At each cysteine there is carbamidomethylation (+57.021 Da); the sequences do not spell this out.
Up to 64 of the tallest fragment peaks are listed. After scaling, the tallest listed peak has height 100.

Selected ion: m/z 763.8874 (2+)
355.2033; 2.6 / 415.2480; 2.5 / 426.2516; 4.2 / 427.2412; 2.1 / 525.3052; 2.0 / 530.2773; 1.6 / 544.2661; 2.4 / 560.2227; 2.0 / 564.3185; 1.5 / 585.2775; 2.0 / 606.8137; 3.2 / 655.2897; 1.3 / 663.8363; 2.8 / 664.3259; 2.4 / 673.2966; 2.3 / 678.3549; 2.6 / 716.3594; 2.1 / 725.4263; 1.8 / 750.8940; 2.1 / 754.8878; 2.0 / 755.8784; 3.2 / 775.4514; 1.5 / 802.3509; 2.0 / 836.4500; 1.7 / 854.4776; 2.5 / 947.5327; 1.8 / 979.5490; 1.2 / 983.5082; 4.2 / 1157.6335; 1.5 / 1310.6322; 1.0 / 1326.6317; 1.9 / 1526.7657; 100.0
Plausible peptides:
1. SIDDLEEK[Lactyl]VAHAK [fairly confident, 90%]
Formula: C65H107N17O25 | Mass error: -1.4 ppm | Bond coverage: 7 of 12 | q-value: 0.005 | Neutral mass: 1525.760 Da | Residues whose order the peaks leave open: S1-I2, D3-L5, H11-K13
Assignments: y3+ = 355.2033 | y4+ = 426.2516 | y5+ = 525.3052 | b5+ = 544.2661 | b6-H2O+ = 655.2897 | y11++ = 663.8363 | b6+ = 673.2966 | y6+ = 725.4263 | prec-H2O++ = 754.8878 | b7+ = 802.3509 | y7-H2O+ = 836.4500 | y7+ = 854.4776 | y8+ = 983.5082 | y11+ = 1326.6317 | prec+ = 1526.7657

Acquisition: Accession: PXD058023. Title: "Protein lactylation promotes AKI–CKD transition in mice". The sample analysed here came from Mus musculus. Conditions of this sample: material: kidney. The proteins were cleaved with trypsin. Which instrument? timsTOF Pro. The peak lists were processed by MaxQuant, which moves fragments of known charge to their 1+ m/z.